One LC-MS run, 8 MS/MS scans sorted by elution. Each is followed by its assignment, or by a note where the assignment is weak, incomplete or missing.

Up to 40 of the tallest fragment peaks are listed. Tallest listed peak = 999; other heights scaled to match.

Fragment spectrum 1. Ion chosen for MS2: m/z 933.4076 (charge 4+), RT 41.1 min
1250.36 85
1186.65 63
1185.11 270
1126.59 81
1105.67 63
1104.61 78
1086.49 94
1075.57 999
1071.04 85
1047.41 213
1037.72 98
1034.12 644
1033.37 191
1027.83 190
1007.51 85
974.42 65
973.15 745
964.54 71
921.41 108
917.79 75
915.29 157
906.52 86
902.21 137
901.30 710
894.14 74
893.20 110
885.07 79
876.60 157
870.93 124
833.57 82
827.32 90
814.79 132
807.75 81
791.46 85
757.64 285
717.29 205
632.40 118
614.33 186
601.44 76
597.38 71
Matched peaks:
973.15 → y19++
901.30 → y17++
1034.12 → y29+++
757.64 → y14++
1185.11 → y23++
717.29 → y21+++
614.33 → b7-H2O
876.60 → y25+++ or b9
632.40 → b7
1037.72 → y20-H2O++
1086.49 → b11-H2O
833.57 → y24+++
1104.61 → b11
1105.67 → b11 isotope
Putative peptide: QGSGSSQPM(+15.99)EVQ(+0.98)EGYGFGSGDDPYSSAEPHVSGVKR
ID confidence: 30%
Lower-ranked matches: n/a

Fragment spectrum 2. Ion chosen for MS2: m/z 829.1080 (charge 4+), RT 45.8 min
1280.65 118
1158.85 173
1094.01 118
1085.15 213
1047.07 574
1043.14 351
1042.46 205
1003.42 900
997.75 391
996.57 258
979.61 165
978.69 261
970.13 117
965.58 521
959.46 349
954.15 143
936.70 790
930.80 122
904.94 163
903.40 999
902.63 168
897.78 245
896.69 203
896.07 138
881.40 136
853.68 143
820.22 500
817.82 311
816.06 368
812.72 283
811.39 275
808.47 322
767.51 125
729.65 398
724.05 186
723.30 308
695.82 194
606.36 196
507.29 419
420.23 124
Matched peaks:
507.29 → y4
817.82 → b15++
811.39 → y21+++ or b22+++
978.69 → b18++
996.57 → y8
1042.46 → b19++
606.36 → y5
1158.85 → b21++
904.94 → b17++
896.07 → b17-H2O++
881.40 → y7 or b8
420.23 → y3
Putative peptide: RGHNDGEDSLTHTDVSSFQTMDQM(+15.99)VSNMR as its M+2 isotope
ID confidence: 75%
Lower-ranked matches: RGHNDGEDSLTHTDVSSFQ(+0.98)TMDQM(+15.99)VSNMR as its M+1 isotope, 5%

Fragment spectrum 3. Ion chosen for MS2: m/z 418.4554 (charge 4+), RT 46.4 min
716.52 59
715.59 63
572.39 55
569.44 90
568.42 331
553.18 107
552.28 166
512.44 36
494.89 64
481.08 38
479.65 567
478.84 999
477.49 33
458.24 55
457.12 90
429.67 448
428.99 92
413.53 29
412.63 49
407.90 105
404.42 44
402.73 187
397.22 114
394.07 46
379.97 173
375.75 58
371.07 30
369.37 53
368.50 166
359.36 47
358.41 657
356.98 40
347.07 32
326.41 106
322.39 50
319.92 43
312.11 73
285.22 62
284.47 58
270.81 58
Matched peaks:
478.84 → y9++
358.41 → b5++
429.67 → y8++
568.42 → b4
379.97 → y7++
552.28 → y10++
407.90 → b6++
569.44 → b4 isotope
457.12 → b7++ or y4
715.59 → b5
572.39 → b9++
Putative peptide: HWPFM(+15.99)VVN(+0.98)DAGRPK
ID confidence: 85%
Lower-ranked matches: n/a
Formula: C76H111N21O20S
Calculated monoisotopic mass: 1669.8035 Da
Bonds covered: 5 of 13
Source protein: Heat shock cognate 71 kDa protein (HSPA8, P11142)
Location: 89-102

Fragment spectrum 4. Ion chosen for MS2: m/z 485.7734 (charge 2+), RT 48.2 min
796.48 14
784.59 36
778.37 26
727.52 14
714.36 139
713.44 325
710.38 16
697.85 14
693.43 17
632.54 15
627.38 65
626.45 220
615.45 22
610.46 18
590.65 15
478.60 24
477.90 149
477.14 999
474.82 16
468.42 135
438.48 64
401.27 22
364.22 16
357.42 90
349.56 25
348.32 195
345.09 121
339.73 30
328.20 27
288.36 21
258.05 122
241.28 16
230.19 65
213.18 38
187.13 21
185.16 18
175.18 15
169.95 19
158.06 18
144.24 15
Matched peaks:
477.14 → prec-H2O++
713.44 → y6
626.45 → y5
348.32 → y6-H2O++
714.36 → y6 isotope
258.05 → b2
345.09 → b3
357.42 → y6++
230.19 → a2
627.38 → y5 isotope
784.59 → y7
328.20 → b3-NH3
778.37 → b7-H2O
401.27 → y3
288.36 → y2
Putative peptide: WASPQLLR
ID confidence: 99%
Lower-ranked matches: n/a
Formula: C45H71N13O11
Calculated monoisotopic mass: 969.5396 Da
Bonds covered: 5 of 7
Source protein: Ribosomal biogenesis protein LAS1L (LAS1L, Q9Y4W2)
Location: 475-482
Peptide ends: one end was not made by the enzyme

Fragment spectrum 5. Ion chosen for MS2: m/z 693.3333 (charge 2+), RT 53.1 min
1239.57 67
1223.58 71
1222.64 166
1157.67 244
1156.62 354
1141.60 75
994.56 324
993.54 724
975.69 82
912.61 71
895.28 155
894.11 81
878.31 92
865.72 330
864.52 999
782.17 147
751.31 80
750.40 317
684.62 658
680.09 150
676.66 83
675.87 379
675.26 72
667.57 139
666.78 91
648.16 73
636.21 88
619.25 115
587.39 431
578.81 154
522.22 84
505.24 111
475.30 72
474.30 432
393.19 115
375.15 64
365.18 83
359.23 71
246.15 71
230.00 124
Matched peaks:
864.52 → y7
993.54 → y8
684.62 → prec-H2O++
474.30 → y4
587.39 → y5
1156.62 → y9
994.56 → y8 isotope
750.40 → y6
1157.67 → y9 isotope
895.28 → b7-NH3
578.81 → y9++
230.00 → b2
619.25 → b5-NH3
393.19 → b3
505.24 → b4-NH3
636.21 → b5
522.22 → b4
365.18 → a3
751.31 → y6 isotope
475.30 → y4 isotope
359.23 → y3
246.15 → y2
1239.57 → b10
375.15 → b3-H2O
Putative peptide: NN(+0.98)YENYIDIVK
ID confidence: 75%
Lower-ranked matches: N(+0.98)NYENYIDIVK, 25%
Source protein: Polynucleotide 5'-hydroxyl-kinase NOL9 (NOL9, Q5SY16)
Location: 381-391

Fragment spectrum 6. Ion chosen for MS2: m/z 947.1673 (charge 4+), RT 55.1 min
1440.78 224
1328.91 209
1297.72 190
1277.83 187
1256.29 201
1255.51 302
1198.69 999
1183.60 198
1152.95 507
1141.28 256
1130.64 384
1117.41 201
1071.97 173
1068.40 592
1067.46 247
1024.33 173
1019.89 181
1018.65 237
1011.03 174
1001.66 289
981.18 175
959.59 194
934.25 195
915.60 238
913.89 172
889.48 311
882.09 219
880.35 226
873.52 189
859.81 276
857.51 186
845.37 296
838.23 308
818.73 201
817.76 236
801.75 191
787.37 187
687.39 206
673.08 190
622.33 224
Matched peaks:
1152.95 → b20++
1130.64 → b10
889.48 → y7
1141.28 → y19++
1067.46 → y18++
1018.65 → y8
873.52 → b8
1277.83 → b11
Putative peptide: KTGDEEVNQEFINM(+15.99)NESDAHAFDEEWQSEVLK as its M+1 isotope
ID confidence: 65%
Lower-ranked matches: KTGDEEVNQEFIN(+0.98)M(+15.99)NESDAHAFDEEWQSEVLK, 10%; KTGDEEVNQEFINM(+15.99)N(+0.98)ESDAHAFDEEWQSEVLK, 5%
Source protein: Myeloid leukemia factor 1 (MLF1, P58340)
Location: 174-205

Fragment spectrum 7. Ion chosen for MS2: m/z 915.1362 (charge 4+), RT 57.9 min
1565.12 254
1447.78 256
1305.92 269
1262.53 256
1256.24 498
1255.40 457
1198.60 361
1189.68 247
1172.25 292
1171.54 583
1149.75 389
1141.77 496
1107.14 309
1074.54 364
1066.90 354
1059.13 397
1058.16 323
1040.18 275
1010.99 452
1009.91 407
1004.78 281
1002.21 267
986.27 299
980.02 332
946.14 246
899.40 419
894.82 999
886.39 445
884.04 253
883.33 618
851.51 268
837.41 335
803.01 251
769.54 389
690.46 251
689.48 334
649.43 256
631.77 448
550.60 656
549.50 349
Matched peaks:
1256.24 → b22++
1255.40 → y21++
631.77 → y10++ or b11++
886.39 → y22+++
1198.60 → y20++ or b21++
837.41 → y21+++
1002.21 → b9 or y17-NH3++
1262.53 → y10 or b11
1189.68 → b21-H2O++ or y20-H2O++
946.14 → y16++
Putative peptide: TGDEEVNQEFIN(+0.98)M(+15.99)NESDAHAFDEEWQSEVLK
ID confidence: 15%
Lower-ranked matches: TGDEEVNQEFINM(+15.99)NESDAHAFDEEWQ(+0.98)SEVLK, 15%; TGDEEVNQEFINM(+15.99)N(+0.98)ESDAHAFDEEWQSEVLK, 10%

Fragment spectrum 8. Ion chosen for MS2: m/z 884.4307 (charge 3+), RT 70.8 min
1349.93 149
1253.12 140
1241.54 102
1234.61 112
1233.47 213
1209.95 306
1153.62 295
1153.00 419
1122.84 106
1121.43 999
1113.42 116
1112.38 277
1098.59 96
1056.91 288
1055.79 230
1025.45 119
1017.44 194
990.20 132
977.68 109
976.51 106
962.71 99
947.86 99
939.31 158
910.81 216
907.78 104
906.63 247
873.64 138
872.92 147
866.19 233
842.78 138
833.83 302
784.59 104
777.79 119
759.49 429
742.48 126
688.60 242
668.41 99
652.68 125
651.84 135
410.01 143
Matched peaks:
1121.43 → y21++
759.49 → y7
1153.00 → b21++
1209.95 → b22++
906.63 → y8
688.60 → y6
873.64 → b16++
651.84 → y12++
742.48 → y7-NH3
977.68 → y9
907.78 → y8 isotope
Putative peptide: FYVPPTQ(+0.98)EDGVDPVEAFAQNVLSK
ID confidence: 55%
Lower-ranked matches: FYVPPTQEDGVDPVEAFAQNVLSK as its M+1 isotope, 20%

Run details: Sample origin: Homo sapiens. Digestion of the proteins employed trypsin. How were the spectra acquired? On LTQ Orbitrap Velos, using CID. MS2 resolution: low (0.5 m/z tolerance).